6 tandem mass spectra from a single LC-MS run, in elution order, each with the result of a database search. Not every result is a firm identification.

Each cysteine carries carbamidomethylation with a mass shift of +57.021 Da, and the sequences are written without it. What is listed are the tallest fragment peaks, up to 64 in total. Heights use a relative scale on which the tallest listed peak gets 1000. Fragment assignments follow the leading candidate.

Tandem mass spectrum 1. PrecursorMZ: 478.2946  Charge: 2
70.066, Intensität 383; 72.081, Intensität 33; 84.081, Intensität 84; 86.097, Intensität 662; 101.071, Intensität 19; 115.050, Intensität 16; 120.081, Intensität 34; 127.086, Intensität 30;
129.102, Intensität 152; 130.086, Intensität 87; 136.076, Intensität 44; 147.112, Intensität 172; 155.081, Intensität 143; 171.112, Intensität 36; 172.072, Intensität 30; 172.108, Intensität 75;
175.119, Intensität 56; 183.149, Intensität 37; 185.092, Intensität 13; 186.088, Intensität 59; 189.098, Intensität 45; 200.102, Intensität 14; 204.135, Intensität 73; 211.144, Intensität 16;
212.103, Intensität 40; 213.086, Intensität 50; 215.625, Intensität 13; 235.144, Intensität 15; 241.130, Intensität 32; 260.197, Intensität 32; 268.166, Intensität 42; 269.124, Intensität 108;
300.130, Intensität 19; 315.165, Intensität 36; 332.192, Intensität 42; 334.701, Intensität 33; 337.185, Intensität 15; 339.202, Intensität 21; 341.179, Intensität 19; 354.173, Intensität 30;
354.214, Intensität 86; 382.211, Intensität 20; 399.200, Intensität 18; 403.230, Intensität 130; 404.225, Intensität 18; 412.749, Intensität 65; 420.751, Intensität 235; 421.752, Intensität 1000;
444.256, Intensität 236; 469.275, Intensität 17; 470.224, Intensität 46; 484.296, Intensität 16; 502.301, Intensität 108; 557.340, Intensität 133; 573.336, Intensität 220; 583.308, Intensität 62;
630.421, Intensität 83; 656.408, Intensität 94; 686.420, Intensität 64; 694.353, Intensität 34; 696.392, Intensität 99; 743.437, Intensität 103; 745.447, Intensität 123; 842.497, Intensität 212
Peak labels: 147.11 -> y1, 260.20 -> y2, 630.42 -> y5, 745.45 -> y6, 842.50 -> y7, 421.75 -> y7++, 211.14 -> b2, 583.31 -> b5, 696.39 -> b6, 129.10 -> y1-H2O, 130.09 -> y1-NH3, 412.75 -> y7-H2O++, 183.15 -> a2, 185.09 -> internal PD-CO, 213.09 -> internal PD, 470.22 -> internal PDKE, 70.07 -> P immonium, 84.08 -> K-NH3 immonium, 86.10 -> L/I immonium
Suggested sequence: IPDKEILK (confidence 0.80)
Precursor neutral mass: 954.575 Da

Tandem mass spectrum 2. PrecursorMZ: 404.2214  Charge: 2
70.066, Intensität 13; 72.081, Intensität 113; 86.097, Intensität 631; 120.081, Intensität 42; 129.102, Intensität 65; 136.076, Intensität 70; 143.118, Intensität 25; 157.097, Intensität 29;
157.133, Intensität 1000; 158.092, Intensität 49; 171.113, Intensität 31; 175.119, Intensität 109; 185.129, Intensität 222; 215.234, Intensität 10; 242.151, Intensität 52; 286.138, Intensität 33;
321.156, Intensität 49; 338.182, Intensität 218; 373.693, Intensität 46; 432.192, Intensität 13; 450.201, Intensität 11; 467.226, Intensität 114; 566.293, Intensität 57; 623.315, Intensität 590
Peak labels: none
Suggested sequence: not identified
Precursor neutral mass: 806.428 Da

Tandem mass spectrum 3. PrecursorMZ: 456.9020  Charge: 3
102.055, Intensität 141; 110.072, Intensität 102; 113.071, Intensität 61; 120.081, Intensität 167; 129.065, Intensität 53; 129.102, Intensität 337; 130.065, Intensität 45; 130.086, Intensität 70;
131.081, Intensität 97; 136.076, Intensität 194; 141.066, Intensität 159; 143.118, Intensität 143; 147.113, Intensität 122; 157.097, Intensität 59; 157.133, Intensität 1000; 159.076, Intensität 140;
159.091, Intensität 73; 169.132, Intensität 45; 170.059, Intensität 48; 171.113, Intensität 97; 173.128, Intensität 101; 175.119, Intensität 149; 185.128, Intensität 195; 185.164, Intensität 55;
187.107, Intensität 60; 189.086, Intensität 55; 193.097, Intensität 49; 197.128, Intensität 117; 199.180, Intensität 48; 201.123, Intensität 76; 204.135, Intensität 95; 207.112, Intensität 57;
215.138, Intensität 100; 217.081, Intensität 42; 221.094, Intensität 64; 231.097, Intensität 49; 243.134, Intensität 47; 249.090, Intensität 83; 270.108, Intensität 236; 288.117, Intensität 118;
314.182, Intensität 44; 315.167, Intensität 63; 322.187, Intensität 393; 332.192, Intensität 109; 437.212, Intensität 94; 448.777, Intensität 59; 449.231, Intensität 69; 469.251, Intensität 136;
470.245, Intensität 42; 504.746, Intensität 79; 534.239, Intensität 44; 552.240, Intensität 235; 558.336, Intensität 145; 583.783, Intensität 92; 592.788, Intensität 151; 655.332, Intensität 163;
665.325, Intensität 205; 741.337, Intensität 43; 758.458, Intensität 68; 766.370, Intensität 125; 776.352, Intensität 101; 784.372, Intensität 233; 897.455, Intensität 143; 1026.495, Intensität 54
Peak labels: 147.11 -> y1, 204.14 -> y2, 332.19 -> y3, 469.25 -> y4, 655.33 -> y5, 784.37 -> y6, 897.46 -> y7, 449.23 -> y7++, 1026.50 -> y8, 592.79 -> y10++, 185.13 -> b2, 129.10 -> y1-H2O, 130.09 -> y1-NH3, 187.11 -> y2-NH3, 314.18 -> y3-H2O, 315.17 -> y3-NH3, 766.37 -> y6-H2O, 504.75 -> y8-H2O++, 583.78 -> y10-H2O++, 157.13 -> a2, 270.11 -> internal GTE-H2O, 288.12 -> internal GTE, 102.06 -> E immonium, 110.07 -> H immonium, 159.09 -> W immonium
Suggested sequence: AIGTEIEWHQGK (confidence 0.75)
Precursor neutral mass: 1367.684 Da

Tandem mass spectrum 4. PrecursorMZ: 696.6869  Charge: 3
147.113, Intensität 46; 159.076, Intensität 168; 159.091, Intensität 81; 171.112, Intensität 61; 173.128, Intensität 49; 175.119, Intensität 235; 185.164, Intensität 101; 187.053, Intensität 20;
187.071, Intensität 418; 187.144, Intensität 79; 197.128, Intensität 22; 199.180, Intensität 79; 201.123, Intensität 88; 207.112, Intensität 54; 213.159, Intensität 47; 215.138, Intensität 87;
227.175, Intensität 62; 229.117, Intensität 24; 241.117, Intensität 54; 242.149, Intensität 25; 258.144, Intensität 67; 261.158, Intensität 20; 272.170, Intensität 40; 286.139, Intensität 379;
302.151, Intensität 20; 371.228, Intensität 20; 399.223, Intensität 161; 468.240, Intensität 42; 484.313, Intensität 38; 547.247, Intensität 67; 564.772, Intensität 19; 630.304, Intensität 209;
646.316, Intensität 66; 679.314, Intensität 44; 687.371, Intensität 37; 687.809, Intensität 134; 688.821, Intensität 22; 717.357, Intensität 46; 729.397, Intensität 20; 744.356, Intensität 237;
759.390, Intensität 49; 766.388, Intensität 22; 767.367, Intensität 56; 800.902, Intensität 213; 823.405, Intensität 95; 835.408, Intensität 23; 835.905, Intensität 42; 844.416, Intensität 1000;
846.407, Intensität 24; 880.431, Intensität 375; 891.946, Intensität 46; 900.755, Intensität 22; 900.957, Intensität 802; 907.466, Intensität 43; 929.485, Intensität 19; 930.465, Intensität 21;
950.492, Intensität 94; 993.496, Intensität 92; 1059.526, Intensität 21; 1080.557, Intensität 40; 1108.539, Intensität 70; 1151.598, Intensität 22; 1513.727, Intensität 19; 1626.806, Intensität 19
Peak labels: 175.12 -> y1, 717.36 -> y6, 630.30 -> y10++, 687.81 -> y11++, 744.36 -> y12++, 800.90 -> y13++, 844.42 -> y14++, 900.96 -> y15++, 950.49 -> y16++, 187.07 -> b2, 286.14 -> b3, 399.22 -> b4, 835.41 -> y14-H2O++, 835.91 -> y14-NH3++, 891.95 -> y15-H2O++, 468.24 -> b5-H2O, 159.08 -> a2, 258.14 -> a3, 371.23 -> a4, 171.11 -> internal AV, 173.13 -> internal IS-CO, 185.16 -> internal VI-CO, 199.18 -> internal LI-CO, 201.12 -> internal IS, 213.16 -> internal VI, 227.18 -> internal LI, 229.12 -> internal ID, 242.15 -> internal QI
Suggested sequence: DAVISLIDQEREGEQIDR via the M+2 peak (confidence 0.99)
PTMs: none; Monoisotopic mass: 2085.0338 Da; Precursor neutral mass: 2087.039 Da (M+2 peak); Stretches of unproven order: D1-A2, Q9-E12, G13-D17

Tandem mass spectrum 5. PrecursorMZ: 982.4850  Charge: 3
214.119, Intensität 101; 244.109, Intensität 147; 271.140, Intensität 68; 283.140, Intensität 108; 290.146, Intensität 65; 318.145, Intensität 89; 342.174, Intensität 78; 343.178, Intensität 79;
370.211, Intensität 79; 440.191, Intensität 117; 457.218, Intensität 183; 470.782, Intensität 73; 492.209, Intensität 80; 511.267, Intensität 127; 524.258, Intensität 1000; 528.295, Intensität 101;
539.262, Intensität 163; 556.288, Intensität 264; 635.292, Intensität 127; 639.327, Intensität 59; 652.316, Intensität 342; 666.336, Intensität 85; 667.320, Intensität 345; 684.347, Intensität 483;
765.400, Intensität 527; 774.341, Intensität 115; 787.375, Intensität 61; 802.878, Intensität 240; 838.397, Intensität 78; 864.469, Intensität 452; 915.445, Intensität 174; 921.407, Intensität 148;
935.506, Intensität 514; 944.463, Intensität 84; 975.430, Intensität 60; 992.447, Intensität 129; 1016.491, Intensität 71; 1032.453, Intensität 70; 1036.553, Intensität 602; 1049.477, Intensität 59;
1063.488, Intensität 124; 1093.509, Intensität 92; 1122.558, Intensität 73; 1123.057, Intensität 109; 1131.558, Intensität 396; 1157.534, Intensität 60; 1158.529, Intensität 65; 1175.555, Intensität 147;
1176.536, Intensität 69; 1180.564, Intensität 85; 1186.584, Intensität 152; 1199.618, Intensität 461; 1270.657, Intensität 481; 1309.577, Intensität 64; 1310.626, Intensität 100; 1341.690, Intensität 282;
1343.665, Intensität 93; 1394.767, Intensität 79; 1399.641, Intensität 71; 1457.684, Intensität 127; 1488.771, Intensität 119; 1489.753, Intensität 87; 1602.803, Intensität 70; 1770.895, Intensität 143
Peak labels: none
Suggested sequence: no confident match
Precursor neutral mass: 2944.433 Da

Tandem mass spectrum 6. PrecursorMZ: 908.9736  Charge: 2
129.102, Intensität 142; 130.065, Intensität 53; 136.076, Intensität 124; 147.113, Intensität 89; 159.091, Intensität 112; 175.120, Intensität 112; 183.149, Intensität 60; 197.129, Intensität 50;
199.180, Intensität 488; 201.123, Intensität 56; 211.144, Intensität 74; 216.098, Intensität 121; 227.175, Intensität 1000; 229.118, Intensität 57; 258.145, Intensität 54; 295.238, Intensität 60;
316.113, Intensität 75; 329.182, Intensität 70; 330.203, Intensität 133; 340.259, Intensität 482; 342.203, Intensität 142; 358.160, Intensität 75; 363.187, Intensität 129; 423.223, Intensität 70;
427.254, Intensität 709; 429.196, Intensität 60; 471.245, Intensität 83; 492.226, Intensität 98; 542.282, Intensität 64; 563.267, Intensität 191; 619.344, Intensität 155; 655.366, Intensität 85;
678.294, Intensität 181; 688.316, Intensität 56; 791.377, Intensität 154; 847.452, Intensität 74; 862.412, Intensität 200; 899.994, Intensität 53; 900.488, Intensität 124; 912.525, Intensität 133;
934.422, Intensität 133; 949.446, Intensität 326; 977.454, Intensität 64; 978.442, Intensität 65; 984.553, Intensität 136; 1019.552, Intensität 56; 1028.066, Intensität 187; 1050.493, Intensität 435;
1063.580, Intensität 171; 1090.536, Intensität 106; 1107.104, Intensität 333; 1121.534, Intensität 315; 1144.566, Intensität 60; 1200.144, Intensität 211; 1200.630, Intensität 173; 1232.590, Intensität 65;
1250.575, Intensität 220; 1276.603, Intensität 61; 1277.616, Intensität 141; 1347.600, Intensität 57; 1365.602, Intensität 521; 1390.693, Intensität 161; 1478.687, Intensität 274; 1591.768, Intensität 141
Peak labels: 330.20 -> y3, 427.25 -> y4, 977.45 -> b9, 1090.54 -> b10, 1276.60 -> b11, 984.55 -> y8-H2O, 136.08 -> Y immonium, 159.09 -> W immonium, 1277.62 -> b11 M+1
Suggested sequence: AGYVQTHGYIWIPPTL via the M+1 peak (confidence 0.55)
Precursor neutral mass: 1815.933 Da (M+1 peak)

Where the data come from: Proteolytic enzyme: trypsin. Instrument | Q Exactive HF.